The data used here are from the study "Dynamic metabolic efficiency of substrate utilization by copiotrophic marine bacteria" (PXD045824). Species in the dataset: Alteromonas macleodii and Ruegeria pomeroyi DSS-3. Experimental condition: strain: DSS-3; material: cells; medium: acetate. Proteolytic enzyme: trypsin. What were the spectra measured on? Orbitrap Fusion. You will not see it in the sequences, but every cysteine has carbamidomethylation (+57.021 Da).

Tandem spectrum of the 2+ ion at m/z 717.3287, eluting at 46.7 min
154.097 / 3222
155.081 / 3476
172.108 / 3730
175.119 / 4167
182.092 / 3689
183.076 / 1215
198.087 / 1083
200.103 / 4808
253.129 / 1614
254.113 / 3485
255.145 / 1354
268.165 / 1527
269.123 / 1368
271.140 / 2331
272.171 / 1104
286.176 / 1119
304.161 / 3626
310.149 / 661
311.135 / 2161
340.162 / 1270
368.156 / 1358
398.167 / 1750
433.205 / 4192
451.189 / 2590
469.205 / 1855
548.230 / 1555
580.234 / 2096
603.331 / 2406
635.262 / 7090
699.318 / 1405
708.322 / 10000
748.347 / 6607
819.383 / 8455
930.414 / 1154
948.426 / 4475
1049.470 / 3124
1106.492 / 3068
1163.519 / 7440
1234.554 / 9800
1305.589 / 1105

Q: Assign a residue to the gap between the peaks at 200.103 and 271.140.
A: Delta = 71.037; match: alanine (A) (residue mass 71.037).

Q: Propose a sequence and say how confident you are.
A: QAAGGTEALSDEER
How sure: 0.99
Alternatives: nothing close

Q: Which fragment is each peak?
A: y1 +R at 175.119, y2 +E at 304.161, y3 +E at 433.205, y4 +D at 548.230, y5 +S at 635.262, y6 +L at 748.347, y7 +A at 819.383, y8 +E at 948.426, y9 +T at 1049.470, y10 +G at 1106.492, y11 +G at 1163.519, y12 +A at 1234.554, y13 +A at 1305.589, b2 +QA at 200.103, b3 +A at 271.140, y8-H2O at 930.414, b2-H2O at 182.092, b2-NH3 at 183.076, b3-H2O at 253.129, b3-NH3 at 254.113, b4-H2O at 310.149, b4-NH3 at 311.135, b5-NH3 at 368.156, b6-NH3 at 469.205, a2 at 172.108, prec-H2O^2 at 708.322

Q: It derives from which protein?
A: ABC transporter, permease protein (SPO3815, Q5LLV6, Ruegeria pomeroyi), residues 651 to 664.

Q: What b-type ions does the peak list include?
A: b2 and b3.

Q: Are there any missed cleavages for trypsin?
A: No.